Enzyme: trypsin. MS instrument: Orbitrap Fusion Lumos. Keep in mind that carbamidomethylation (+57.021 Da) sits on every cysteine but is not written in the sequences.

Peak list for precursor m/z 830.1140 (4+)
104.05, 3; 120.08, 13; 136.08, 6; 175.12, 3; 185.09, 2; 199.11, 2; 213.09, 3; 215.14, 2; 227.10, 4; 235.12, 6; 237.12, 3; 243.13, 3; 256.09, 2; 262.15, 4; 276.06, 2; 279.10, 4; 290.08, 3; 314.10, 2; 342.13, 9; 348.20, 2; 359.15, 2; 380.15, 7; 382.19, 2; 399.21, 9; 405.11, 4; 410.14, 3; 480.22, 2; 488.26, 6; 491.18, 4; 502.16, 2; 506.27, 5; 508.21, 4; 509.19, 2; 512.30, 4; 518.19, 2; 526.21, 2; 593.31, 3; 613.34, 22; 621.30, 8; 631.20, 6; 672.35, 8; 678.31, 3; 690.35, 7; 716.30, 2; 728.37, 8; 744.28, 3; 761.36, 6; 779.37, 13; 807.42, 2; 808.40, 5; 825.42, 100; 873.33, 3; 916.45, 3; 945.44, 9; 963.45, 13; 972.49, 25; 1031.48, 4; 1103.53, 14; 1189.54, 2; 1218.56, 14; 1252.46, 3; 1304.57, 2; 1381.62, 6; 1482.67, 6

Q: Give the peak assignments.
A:
mz,ion
825.42,y7
972.49,y8
613.34,y5
1218.56,y10
1103.53,y9
779.37,b8
120.08,immonium F
963.45,b10
399.21,y3
342.13,PED internal
945.44,b10-18
728.37,y6
621.30,b6
380.15,TYD internal
235.12,PH internal
1381.62,y11
136.08,immonium Y
1482.67,y12
631.20,PEDCE internal
761.36,b8-18
808.40,y7-17
506.27,PHLGT internal
508.21,b5
227.10,PE internal
405.11,EDC internal
262.15,y2
279.10,YD internal
512.30,y4
213.09,DP internal
104.05,immonium M
744.28,PEDCEL internal
678.31,b7
593.31,a6
243.13,EL internal
290.08,CE internal
175.12,y1
526.21,PSPED internal
185.09,PS internal
215.14,TI internal
509.19,ETYD internal
480.22,a5
382.19,y3-17
348.20,PHL internal
276.06,DC internal
807.42,y7-18
1304.57,b13
1189.54,b12
199.11,TP internal
518.19,DCEL internal
502.16,PEDC internal
256.09,b3-18

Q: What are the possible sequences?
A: ASDPHLGTPSPEDCELETYDMFPDTIHSR
Match confidence: 0.99

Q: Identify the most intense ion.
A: You are looking at y7 at m/z 825.42, which corresponds to the last 7 residues (PDTIHSR), charge 1+.

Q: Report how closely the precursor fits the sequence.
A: The deviation from the calculated m/z of 830.1145 is -0.6 ppm.

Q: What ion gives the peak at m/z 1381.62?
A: Assignment for m/z 1381.62: y11, i.e. the last 11 residues (YDMFPDTIHSR), charge 1+.

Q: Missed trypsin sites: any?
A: Missed cleavages: none.